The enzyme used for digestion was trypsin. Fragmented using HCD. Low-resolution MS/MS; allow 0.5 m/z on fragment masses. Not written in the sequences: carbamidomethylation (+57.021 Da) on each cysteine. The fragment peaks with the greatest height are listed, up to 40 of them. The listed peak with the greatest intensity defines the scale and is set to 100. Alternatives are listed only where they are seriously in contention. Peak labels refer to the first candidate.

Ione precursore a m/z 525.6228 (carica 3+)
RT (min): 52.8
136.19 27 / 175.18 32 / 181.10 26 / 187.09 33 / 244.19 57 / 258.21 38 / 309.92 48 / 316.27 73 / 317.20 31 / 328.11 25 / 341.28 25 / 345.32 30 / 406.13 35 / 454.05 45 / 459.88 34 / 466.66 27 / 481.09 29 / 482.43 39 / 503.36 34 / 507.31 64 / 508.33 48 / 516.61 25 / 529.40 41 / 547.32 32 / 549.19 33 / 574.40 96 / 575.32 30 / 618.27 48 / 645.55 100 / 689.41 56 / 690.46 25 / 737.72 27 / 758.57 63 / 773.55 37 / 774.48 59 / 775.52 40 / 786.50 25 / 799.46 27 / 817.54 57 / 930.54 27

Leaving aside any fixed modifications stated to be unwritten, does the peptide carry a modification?
Nope.

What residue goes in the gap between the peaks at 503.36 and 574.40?
The gap is 71.04, which matches alanine (A), residue mass 71.04.

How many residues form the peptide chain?
16 residues.

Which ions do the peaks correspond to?
503.36 (y5), 574.40 (y6 +A), 758.57 (y8 +LA), 547.32 (b5), 618.27 (b6 +A), 309.92 (b6^2+), 689.41 (b7 +A), 345.32 (b7^2+), 817.54 (b8 +Q), 930.54 (b9 +L), 799.46 (b8-18), 136.19 (immonium Y), 575.32 (y6 isotope), 690.46 (b7 isotope)

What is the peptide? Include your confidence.
KGTPYAAQLAAADAVK
Confidence: near certain
Other candidates: none close

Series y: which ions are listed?
y5, y6 and y8.

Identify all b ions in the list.
b5, b6, b7, b8 and b9.